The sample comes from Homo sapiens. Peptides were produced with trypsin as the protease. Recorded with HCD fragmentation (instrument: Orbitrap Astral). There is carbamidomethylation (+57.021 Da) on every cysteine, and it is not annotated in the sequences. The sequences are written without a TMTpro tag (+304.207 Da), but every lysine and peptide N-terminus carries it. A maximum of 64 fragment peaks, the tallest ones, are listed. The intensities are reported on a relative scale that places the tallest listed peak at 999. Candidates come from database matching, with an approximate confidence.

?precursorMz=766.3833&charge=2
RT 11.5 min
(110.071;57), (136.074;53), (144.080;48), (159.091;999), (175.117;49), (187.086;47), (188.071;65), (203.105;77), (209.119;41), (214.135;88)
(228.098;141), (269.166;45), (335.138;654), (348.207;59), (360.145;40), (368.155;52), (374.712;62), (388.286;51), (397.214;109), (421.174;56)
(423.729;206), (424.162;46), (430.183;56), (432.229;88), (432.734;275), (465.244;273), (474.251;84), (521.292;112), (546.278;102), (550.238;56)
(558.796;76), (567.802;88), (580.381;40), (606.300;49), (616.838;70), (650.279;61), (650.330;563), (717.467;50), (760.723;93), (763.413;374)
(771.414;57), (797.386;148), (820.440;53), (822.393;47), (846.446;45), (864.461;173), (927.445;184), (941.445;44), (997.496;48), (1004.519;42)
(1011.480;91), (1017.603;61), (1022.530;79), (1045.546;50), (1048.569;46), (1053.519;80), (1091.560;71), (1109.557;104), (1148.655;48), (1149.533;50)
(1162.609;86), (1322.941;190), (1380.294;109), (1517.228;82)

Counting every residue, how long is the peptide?
11 residues long.

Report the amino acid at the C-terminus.
Phenylalanine (F).

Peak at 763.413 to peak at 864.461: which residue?
The gap comes to 101.048. The residue that fits is threonine (T), residue mass 101.048.

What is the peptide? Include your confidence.
SEEITTGSAWF
Confidence: firm

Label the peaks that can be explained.
159.091 is W immonium | 521.292 is b2 | 650.330 is b3 | 763.413 is b4 | 846.446 is b5-H2O | 864.461 is b5 | 1004.519 is b7-H2O | 1011.480 is y9 | 1022.530 is b7 | 1091.560 is b8-H2O | 1109.557 is b8

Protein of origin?
Astrocytic phosphoprotein PEA-15 (PEA15, Q15121), residues 36 to 46.

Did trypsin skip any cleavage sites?
Missed cleavages: none.

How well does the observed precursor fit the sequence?
Expected m/z 766.3836; deviation -0.4 ppm.

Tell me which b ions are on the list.
b2, b3, b4, b5, b7 and b8.